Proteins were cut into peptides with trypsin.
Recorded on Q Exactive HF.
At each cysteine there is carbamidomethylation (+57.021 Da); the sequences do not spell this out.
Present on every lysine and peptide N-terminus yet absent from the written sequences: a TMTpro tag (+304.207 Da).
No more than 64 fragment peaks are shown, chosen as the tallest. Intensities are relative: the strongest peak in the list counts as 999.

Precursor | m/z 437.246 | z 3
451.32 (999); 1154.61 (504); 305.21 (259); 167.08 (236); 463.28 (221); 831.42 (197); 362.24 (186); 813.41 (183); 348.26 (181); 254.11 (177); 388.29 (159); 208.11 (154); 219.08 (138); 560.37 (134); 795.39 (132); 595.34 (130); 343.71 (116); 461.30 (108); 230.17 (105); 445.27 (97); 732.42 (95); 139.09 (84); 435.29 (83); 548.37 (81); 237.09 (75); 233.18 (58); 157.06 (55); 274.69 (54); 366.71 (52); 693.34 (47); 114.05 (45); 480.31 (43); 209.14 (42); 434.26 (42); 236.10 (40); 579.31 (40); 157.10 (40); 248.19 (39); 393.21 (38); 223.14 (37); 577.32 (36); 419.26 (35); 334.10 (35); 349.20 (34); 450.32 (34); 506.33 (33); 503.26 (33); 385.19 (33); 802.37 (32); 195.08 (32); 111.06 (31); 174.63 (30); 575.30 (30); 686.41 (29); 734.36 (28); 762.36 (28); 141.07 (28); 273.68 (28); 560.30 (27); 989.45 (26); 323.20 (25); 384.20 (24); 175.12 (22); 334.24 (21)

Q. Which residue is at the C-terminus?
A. Lysine, K.

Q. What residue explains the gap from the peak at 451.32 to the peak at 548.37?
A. Subtraction gives 97.05, which matches the residue mass of proline (P) (97.05).

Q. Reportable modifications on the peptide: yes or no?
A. Yes, report dehydration on S5.

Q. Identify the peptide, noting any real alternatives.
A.
1) GTDDS[-18.0106]PK - 0.90

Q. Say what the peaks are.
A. y2(2+) 274.69, cleaved tag 305.21, a1 334.24, b1 362.24, y4(2+) 366.71, a2 435.29, b2-18 445.27, y1 451.32, b2 463.28, y2 548.37, b3-18 560.30, b4 693.34, y4 732.42, a5 734.36, b5 762.36

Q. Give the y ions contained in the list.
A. y1, y2 and y4.

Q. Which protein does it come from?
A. Transcription elongation factor A like 5 (Tceal5, M0RDJ7), residues 151 to 157 (shared; other genes: 1).

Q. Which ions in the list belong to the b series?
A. b1, b2, b4 and b5.

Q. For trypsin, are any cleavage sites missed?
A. None present.